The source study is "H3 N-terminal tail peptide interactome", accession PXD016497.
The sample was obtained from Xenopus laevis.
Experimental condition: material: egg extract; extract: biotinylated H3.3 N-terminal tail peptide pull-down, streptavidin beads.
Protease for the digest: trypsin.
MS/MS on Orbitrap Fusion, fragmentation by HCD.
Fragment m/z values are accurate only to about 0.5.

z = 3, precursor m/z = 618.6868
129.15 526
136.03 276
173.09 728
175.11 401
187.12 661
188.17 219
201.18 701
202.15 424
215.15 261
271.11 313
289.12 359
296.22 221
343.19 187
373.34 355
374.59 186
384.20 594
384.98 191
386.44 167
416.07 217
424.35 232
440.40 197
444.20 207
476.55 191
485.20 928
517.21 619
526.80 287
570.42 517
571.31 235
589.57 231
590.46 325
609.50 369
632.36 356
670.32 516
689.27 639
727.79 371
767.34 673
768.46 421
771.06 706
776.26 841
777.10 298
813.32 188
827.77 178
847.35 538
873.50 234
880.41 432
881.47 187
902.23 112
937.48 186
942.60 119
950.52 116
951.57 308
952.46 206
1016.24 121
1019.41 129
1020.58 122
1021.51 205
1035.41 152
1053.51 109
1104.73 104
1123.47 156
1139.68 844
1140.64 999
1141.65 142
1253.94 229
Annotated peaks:
y1	175.11
y3	416.07
y4	517.21
y6	767.34
y7	880.41
y8	951.57
y8^2	476.55
y9^2	526.80
y10	1139.68
y10^2	570.42
y12^2	670.32
y13^2	727.79
y14^2	771.06
y15^2	827.77
b2	201.18
b3-H2O	296.22
a2	173.09
y6 M+1	768.46
y7 M+1	881.47
y8 M+1	952.46
Call: LSLSNSISTALHITQLR (secure, 99%)
Modified residues: none | Elemental formula: C80H140N24O26 | Calculated mass: 1853.0371 Da | Mass error: +0.8 ppm | Share of listed intensity explained: 39% | Species: Xenopus laevis | Measured neutral mass: 1853.039 Da | Residues whose order the peaks leave open: L1-S2, S6-I7, H12-I13, Q15-L16